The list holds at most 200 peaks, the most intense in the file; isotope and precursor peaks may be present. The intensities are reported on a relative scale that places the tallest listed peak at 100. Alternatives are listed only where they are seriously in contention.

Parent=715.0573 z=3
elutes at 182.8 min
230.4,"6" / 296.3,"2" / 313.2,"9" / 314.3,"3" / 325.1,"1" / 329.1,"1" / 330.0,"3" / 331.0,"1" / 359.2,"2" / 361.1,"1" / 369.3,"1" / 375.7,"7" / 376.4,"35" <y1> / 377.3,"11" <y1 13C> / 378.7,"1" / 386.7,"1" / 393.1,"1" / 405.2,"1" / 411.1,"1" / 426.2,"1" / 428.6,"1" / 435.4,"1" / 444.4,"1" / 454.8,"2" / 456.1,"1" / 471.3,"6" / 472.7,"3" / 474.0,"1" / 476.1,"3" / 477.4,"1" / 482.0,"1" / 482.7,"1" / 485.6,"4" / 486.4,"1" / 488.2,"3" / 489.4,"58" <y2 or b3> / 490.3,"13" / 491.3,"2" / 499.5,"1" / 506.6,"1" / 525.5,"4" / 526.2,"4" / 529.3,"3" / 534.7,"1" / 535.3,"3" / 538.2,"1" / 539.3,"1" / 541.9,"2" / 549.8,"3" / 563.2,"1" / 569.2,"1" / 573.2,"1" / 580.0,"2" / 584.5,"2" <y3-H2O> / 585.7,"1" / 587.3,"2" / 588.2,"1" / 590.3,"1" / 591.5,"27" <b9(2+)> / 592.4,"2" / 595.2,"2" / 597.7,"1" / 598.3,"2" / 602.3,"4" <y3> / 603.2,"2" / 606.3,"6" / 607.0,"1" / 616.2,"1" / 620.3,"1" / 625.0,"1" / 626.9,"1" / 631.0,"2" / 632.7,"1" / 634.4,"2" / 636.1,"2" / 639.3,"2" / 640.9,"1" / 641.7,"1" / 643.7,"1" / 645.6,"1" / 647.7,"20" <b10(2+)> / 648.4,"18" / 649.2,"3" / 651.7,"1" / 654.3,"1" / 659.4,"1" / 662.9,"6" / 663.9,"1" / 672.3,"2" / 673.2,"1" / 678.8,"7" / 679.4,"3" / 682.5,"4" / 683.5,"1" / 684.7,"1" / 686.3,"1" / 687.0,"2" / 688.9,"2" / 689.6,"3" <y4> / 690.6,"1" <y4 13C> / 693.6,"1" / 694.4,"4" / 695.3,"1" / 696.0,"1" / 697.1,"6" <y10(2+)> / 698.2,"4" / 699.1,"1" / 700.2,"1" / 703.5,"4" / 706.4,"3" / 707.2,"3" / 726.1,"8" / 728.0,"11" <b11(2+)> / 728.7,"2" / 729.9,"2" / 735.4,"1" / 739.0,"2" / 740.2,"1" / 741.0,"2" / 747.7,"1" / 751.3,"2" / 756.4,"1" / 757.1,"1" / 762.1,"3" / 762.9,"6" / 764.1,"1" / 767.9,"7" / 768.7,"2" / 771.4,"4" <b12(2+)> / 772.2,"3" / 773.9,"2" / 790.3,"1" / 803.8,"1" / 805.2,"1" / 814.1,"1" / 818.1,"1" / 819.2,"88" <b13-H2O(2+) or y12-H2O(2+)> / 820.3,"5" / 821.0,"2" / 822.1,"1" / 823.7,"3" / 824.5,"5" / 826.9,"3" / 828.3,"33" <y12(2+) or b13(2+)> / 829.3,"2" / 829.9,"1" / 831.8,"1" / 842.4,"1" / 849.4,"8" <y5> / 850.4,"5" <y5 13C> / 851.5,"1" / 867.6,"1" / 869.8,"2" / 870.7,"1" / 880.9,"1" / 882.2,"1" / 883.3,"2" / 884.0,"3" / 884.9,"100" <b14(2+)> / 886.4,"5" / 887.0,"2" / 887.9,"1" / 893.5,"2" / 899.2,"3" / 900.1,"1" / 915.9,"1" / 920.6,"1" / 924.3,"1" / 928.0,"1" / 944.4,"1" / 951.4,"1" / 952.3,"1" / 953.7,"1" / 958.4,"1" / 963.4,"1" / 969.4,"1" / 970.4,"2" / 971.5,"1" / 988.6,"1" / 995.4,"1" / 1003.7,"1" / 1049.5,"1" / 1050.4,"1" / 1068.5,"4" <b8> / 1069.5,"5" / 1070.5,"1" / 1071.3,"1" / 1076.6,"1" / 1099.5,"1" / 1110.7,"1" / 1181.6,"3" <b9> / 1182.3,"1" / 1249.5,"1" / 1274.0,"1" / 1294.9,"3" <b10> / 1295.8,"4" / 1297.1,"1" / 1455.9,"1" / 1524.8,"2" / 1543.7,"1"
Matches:
#1 (+229.16)-GDSFDMSVLLC(+57.02)SLLK(+229.16)	0.99
Share of listed intensity explained: 53% | Bonds covered: 7 of 14 | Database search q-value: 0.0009 | Source protein: Dynein regulatory complex subunit 7 (PAPYR_1089, A0ABQ8UTJ0) | Residues: 905-919 | Taxon: Paratrimastix pyriformis | Neutral mass: 2142.150 Da | Order taken from the database: G1-D5, M6-V8

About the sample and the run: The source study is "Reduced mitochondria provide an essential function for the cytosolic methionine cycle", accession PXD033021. Organism(s): Paratrimastix pyriformis. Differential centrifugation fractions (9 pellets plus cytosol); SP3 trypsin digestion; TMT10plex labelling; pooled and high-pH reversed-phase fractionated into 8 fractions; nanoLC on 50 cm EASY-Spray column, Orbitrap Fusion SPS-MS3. Peptides were generated by digestion with trypsin. MS/MS on Orbitrap Fusion, fragmentation by CID. Low-resolution MS/MS; allow 0.5 m/z on fragment masses.